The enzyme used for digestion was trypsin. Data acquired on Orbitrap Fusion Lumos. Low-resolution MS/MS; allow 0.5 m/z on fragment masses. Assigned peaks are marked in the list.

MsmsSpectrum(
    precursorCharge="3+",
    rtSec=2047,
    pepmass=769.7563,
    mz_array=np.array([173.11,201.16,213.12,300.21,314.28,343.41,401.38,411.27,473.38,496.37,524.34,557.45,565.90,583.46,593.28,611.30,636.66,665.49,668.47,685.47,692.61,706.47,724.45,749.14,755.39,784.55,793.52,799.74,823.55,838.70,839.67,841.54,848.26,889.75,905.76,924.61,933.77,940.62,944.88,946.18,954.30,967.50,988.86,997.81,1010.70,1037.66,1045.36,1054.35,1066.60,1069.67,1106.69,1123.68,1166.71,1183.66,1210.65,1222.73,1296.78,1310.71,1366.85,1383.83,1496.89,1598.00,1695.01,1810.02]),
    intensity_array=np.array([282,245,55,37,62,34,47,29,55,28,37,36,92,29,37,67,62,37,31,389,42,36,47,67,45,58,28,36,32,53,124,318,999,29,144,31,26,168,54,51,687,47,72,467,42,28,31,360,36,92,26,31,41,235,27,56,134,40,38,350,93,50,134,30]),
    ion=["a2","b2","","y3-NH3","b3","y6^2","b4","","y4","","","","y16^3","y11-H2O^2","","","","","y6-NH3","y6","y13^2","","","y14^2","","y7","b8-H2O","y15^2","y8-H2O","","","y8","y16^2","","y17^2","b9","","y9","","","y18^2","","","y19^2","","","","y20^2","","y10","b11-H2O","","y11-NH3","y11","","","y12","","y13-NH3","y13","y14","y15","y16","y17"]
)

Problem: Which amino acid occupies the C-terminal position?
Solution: It is lysine (K).

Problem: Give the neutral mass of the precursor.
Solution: 2306.247 Da [(m/z − 1.00728) × 3].

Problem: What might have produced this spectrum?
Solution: TVISPDPTLSLNEVGVPDRVAK
Estimated confidence: 0.99
Other possibilities: -

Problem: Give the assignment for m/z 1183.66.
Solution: The identity of the m/z 1183.66 peak is y11: the last 11 residues (NEVGVPDRVAK), charge 1+.

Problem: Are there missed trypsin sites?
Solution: 1: after R19.

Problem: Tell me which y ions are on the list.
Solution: y4, y6, y7, y8, y9, y10, y11, y12, y13, y14, y15, y16, y17, y18, y19 and y20.

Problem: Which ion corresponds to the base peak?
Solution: m/z 848.26 represents y16^2, namely the last 16 residues (PTLSLNEVGVPDRVAK), charge 2+.